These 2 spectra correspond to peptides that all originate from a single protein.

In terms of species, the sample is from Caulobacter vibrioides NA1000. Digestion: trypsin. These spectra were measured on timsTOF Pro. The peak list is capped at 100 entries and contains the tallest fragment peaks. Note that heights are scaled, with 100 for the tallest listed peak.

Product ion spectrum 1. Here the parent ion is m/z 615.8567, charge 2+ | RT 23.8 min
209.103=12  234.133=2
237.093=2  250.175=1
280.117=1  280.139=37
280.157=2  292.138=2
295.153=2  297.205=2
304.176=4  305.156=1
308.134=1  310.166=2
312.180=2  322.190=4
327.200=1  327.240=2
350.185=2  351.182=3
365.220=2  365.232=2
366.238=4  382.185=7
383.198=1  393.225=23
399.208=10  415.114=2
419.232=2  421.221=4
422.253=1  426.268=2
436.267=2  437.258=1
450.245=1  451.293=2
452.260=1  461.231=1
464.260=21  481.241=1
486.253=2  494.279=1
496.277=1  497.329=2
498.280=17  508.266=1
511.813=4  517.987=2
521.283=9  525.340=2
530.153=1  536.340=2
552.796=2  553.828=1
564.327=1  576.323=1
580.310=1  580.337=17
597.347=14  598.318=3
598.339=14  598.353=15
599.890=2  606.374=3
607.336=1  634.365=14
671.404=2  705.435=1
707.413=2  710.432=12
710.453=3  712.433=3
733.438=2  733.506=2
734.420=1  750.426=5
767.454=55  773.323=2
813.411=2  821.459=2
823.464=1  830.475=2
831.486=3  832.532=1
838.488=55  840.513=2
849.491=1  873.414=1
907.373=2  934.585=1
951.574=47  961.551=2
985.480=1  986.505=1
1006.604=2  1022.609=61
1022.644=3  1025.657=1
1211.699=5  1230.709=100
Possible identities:
- AHALAGIVVSHR - confident, 99%
Matched peaks:
312.18	y2
399.21	y3
498.28	y4
597.35	y5
710.43	y6
767.45	y7
838.49	y8
951.57	y9
1022.61	y10
511.81	y10^2+
580.34	y11^2+
209.10	b2
280.14	b3
393.23	b4
464.26	b5
521.28	b6
634.37	b7
733.44	b8
295.15	y2-NH3
382.19	y3-NH3
750.43	y7-NH3
821.46	y8-NH3
365.23	a4
436.27	a5
606.37	a7
607.34	precursor-NH3^2+
1230.71	precursor

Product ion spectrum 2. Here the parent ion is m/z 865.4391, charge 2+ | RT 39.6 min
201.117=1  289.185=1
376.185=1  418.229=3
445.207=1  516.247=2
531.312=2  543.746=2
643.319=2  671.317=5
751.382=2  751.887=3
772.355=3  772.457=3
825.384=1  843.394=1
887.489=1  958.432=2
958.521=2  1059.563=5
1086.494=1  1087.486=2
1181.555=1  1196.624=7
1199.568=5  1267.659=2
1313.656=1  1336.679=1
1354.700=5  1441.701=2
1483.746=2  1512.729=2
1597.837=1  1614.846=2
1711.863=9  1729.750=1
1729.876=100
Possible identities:
- DLFSAHTADQLIEAAK - confident, 99%
Matched peaks:
289.19	y3
418.23	y4
531.31	y5
772.46	y7
887.49	y8
958.52	y9
1059.56	y10
1196.62	y11
1267.66	y12
1354.70	y13
751.38	y14^2+
1614.85	y15
376.19	b3
671.32	b6
772.36	b7
843.39	b8
958.43	b9
1086.49	b10
543.75	b10^2+
1199.57	b11
1441.70	b13
1512.73	b14
1336.68	y13-H2O
1483.75	y14-H2O
1597.84	y15-NH3
445.21	b4-H2O
516.25	b5-H2O
825.38	b8-H2O
1181.56	b11-H2O
643.32	a6
1729.88	precursor
751.89	y14^2+ 13C

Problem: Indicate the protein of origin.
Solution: 2-dehydro-3-deoxygluconokinase (CCNA_01110, A0A0H3C5K3).

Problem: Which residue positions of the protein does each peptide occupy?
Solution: DLFSAHTADQLIEAAK (112-127), AHALAGIVVSHR (283-294).

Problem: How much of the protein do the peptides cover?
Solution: Sequence coverage is 9% (28 of 308 residues).